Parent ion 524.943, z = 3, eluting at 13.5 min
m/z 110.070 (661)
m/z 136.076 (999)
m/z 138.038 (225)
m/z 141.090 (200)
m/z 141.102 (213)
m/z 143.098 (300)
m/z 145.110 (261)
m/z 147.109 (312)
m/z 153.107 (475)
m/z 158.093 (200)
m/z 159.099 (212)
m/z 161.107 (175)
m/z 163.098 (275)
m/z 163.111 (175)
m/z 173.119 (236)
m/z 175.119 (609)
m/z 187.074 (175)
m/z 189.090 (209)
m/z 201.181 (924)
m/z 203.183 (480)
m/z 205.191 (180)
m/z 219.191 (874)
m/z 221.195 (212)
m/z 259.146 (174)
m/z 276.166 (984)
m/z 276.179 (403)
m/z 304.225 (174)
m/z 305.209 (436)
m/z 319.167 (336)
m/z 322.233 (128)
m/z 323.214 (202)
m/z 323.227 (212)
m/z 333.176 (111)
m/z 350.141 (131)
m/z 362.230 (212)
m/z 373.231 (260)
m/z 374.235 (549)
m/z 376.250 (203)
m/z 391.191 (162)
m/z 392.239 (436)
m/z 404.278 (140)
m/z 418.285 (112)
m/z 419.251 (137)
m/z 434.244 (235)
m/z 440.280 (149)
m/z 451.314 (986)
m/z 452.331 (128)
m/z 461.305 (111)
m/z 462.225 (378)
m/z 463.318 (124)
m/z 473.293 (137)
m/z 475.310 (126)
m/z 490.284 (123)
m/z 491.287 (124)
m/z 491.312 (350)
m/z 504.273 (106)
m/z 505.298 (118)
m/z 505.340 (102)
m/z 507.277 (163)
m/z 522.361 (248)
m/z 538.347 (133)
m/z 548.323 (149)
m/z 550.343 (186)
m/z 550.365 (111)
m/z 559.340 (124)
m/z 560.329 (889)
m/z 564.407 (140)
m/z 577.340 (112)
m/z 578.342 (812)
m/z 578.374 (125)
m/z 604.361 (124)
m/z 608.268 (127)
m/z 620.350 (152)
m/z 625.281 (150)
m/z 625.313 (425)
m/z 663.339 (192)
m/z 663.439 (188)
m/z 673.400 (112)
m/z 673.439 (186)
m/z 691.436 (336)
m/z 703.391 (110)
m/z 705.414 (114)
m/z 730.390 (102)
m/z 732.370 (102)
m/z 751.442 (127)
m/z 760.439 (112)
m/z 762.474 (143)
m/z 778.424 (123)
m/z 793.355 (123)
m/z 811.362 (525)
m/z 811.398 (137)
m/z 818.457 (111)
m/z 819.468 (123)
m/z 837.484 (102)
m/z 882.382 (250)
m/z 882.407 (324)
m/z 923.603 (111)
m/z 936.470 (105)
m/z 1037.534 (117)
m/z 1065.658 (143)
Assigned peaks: {"175.119": "y1", "276.166": "y2", "391.191": "y3", "462.225": "y4", "811.362": "y7", "882.407": "y8", "392.239": "b1", "491.312": "b2", "578.342": "b3", "691.436": "b4", "762.474": "b5", "158.093": "y1-NH3", "608.268": "y5-NH3", "793.355": "y7-H2O", "473.293": "b2-H2O", "560.329": "b3-H2O", "463.318": "a2", "550.343": "a3", "136.076": "imm. Y"}
Best hit: [+304.2054]-SVSIAGEYADTR (confidence 0.99)
Molecular formula: C60[13C]7H109N18[15N]O24; Bonds covered: 9 of 11; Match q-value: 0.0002; Observed mass: 1571.807 Da; Residues whose order the peaks leave open: G6-Y8

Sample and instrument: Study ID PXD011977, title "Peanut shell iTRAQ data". Source species: Arachis hypogaea. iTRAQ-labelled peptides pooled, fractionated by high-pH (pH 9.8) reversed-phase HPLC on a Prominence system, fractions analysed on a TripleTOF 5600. Conditions of this sample: run type: fraction series; material: shell; extract: high-pH reversed-phase peptide fraction; itraq channels: mixed treatment conditions. The protease used was trypsin. Instrument used: TripleTOF 5600.